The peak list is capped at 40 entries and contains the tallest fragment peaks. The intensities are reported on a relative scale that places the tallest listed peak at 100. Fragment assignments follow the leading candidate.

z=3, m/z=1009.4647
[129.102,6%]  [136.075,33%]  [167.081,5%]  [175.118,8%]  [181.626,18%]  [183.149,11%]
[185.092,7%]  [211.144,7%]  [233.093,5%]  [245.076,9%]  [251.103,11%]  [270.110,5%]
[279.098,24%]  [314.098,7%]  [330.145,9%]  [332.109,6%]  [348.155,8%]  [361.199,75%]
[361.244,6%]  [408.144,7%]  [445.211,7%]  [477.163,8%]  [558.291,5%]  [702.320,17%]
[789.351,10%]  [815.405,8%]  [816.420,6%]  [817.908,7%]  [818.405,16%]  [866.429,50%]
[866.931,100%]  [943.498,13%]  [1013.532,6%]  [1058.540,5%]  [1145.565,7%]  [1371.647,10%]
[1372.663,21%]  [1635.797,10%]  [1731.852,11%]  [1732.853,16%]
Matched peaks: immonium Y (136.08), int PS-H2O (167.08), y1 (175.12), int PI-CO (183.15), int PS (185.09), int PI (211.14), int DE (245.08), a2 (251.10), int GDP (270.11), b2 (279.10), int DES-H2O (314.10), int PSY-H2O (330.15), int DES (332.11), int PSY (348.16), y2 (361.20), b3 (408.14), int PSYP (445.21), b4-H2O (477.16), int PSYPI (558.29), y5 (702.32), y6 (815.41), y13²⁺ (817.91), y14²⁺ (866.43), y14²⁺ isotope (866.93), y7 (943.50), y8 (1058.54), y14 (1731.85), y14 isotope (1732.85)
What it could be:
1. YDESAGDPSYPIPPGFQFDKLPEDWR (prob. 0.90)
Elemental formula: C140H192N32O44
Bonds covered: 10 of 25
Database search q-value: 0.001
Protein: (thale cress) hypothetical protein (AXX17_At1g48980, A0A178W6Q7)
Species: Arabidopsis thaliana
Observed mass: 3025.372 Da
Order not shown by the fragments: Y1-D2, S4-I12, P14-F18, P22-D24

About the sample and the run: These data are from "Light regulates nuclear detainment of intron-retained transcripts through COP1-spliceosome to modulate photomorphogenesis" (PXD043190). The biological material was derived from Arabidopsis thaliana. Conditions of this sample: genotype: DCS3 overexpression (HA tag); treatment: immunoprecipitation bait DCS3 (HA tag). The proteins were cleaved with trypsin. Spectra were recorded on Orbitrap Fusion using HCD fragmentation.